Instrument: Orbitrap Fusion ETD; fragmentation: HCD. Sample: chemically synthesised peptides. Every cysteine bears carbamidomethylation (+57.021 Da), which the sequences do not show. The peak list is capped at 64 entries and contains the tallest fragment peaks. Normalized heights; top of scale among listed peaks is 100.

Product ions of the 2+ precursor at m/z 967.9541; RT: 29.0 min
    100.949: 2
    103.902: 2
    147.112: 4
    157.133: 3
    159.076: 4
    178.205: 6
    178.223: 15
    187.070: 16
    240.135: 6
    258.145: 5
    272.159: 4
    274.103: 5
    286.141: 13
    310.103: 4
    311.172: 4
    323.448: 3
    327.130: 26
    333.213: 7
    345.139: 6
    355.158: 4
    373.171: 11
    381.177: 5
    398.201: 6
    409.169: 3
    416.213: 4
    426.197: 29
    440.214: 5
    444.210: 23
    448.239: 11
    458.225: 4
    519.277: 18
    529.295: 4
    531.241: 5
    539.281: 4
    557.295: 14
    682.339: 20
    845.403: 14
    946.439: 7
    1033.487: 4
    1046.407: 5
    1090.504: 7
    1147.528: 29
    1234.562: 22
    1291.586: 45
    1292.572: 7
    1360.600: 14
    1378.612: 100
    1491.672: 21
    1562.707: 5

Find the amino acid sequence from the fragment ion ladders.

The 2+ precursor ion, m/z 967.9541, has neutral mass 1933.894 Da.

y series (read from the C-terminus; start 19.018, water plus a proton):
y1 147.112: +128.094 = K
y3 333.213: +186.101 = a gap (could be S + V, in either order)
y4 448.239: +115.026 = D
y5 519.277: +71.038 = A
y6 682.339: +163.062 = Y
y8 946.439: +264.100 = a gap (could be T + Y, in either order)
y9 1033.487: +87.048 = S
y ion 1147.528: +114.041 = a gap consistent with N, or G + G
y ion 1234.562: +87.034 = S
y ion 1291.586: +57.024 = G
y ion 1378.612: +87.026 = S
Remainder from the last y ion to MH+: 556.29 = a gap of unknown composition

b ions read from the N-terminal end; the starting point is a proton (1.007):
b ion 444.210: +443.203 = a gap of unknown composition
b ion 557.295: +113.085 = L/I
b ion 845.403: +288.108 = a gap (could be C(+57.02) + K, or C(+57.02) + Q, in either order)
b ion 1090.504: +245.101 = a gap (could be M + N, in either order)

The complement of y 1147.528 lies 57.02 from b 845.403: G
The complement of y 1033.487 lies 57.02 from b 845.403: G
The complement of y 946.439 lies 101.03 from b 1090.504: T
The complement of y 682.339 lies 163.07 from b 1090.504: Y

Combined: (443.203 Da)LSGSGGSTYYAD(186.101 Da)K. These steps give only the mass of each gap. L is written for L/I.

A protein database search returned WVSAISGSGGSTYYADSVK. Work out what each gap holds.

443.203 = WVSA (calculated 443.217)
186.101 = SV (calculated 186.100)
Total: 1933.906 Da calculated, 1933.894 Da from the precursor.

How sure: 0.90
Fragment assignments:
y1 147.11
y3 333.21
y4 448.24
y5 519.28
y6 682.34
y8 946.44
y9 1033.49
y11 1147.53
y12 1234.56
y13 1291.59
y14 1378.61
y15 1491.67
y16 1562.71
b4 444.21
b5 557.30
b9 845.40
b12 1090.50
y14-H2O 1360.60
b4-H2O 426.20
b5-H2O 539.28
internal-SA 159.08
internal-AD 187.07
internal-VSA-H2O 240.14
internal-VSA 258.15
internal-SAI 272.16
internal-ADS 274.10
internal-YY 327.13
internal-ADSV 373.17
internal-GSTY 409.17
y13 iso1 1292.57